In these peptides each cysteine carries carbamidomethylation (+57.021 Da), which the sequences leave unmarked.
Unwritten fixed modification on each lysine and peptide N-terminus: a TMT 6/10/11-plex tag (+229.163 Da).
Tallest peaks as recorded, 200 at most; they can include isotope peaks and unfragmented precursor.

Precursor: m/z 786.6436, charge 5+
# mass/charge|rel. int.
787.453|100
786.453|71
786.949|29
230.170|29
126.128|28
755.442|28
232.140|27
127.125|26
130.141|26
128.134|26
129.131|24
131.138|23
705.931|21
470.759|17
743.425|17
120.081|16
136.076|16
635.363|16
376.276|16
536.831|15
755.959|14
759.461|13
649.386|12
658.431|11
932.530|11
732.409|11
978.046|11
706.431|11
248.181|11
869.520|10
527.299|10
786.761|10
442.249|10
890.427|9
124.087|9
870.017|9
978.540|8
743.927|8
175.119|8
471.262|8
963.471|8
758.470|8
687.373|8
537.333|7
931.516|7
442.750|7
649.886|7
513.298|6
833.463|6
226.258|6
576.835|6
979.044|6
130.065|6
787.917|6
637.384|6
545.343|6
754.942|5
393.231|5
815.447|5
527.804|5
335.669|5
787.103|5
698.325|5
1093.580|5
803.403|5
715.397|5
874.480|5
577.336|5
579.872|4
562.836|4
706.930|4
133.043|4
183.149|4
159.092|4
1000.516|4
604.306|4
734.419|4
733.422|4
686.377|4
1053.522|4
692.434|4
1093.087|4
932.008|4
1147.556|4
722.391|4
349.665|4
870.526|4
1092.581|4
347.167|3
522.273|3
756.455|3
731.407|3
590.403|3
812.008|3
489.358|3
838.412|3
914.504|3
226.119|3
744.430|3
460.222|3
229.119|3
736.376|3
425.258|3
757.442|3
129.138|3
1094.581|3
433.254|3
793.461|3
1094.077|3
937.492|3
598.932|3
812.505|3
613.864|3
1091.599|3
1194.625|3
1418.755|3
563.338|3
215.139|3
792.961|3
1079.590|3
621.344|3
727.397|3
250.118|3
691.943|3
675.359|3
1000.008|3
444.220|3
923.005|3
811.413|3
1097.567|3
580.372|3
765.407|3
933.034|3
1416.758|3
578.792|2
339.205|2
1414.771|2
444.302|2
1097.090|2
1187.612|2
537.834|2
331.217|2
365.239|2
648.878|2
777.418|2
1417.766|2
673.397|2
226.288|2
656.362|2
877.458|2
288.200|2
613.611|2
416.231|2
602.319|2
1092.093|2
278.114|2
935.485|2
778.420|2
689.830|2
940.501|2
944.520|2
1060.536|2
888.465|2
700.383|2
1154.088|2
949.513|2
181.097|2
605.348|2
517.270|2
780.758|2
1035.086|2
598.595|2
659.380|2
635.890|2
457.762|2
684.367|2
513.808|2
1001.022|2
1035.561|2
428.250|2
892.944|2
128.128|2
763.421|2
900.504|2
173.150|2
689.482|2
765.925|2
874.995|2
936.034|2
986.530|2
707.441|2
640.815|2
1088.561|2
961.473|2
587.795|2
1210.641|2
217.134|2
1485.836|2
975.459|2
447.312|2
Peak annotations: y1 +R (175.119), y2 +G (232.140), y3 +N(+0.98) (347.167), y4 +P (444.220), y6^2+ +KK (579.872), y7^2+ +D (637.384), y7^3+ (425.258), y9 +PD (1485.836), y9^2+ (743.425), y10^2+ +V (792.961), y12^2+ +NY (931.516), y12^3+ (621.344), y16^2+ (1154.088), y17^2+ +I (1210.641), b2 +GE (416.231), b3 +W (602.319), b4 +I (715.397), b5^2+ +K (536.831), b7^2+ +PG (613.864), b8^2+ +A (649.386), b9^2+ +I (705.931), b11^2+ +VI (812.008), b12^2+ +D (869.520), b14^2+ +CG (978.046), b16^2+ +IN (1091.599), y9-18^2+ (734.419), y12-17^2+ (923.005), int. PGA (226.119), int. PGAI (339.205), imm C(cam) (133.043), imm Y (136.076), imm W (159.092), intact tag (230.170), reporter ion (126.128), reporter ion (127.125), reporter ion (128.128), reporter ion (128.134), reporter ion (129.131), reporter ion (129.138), reporter ion (130.141), reporter ion (131.138), b5^2+ isotope (537.333), b5^2+ 2nd isotope (537.834), y6^2+ isotope (580.372), b8^2+ isotope (649.886), b9^2+ isotope (706.431), b9^2+ 2nd isotope (706.930), y9^2+ isotope (743.927), y9^2+ 2nd isotope (744.430), y10^2+ isotope (793.461), b11^2+ isotope (812.505), b12^2+ isotope (870.017), b12^2+ 2nd isotope (870.526), b14^2+ isotope (978.540), b14^2+ 2nd isotope (979.044), b16^2+ isotope (1092.093)
Ranked matches:
#1 GEWIKPGAIVIDCGINYVPDDKKPN(+0.98)GR | 99%
Modifications: deamidation on N25
Calculated mass: 3928.1692 Da
Error: +3.2 ppm
Matched intensity: 37%
Bond coverage: 21 of 26
Species: Homo sapiens
Neutral mass: 3928.182 Da

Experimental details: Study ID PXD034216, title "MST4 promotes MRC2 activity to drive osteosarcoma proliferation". The sample comes from Homo sapiens. Sample details: strain: SaOS-2; material: osteosarcoma cells; tmt mix: MST4 overexpression and empty vector control, three replicates each. The digest was prepared with trypsin. Note that the data were acquired on Orbitrap Fusion with HCD fragmentation.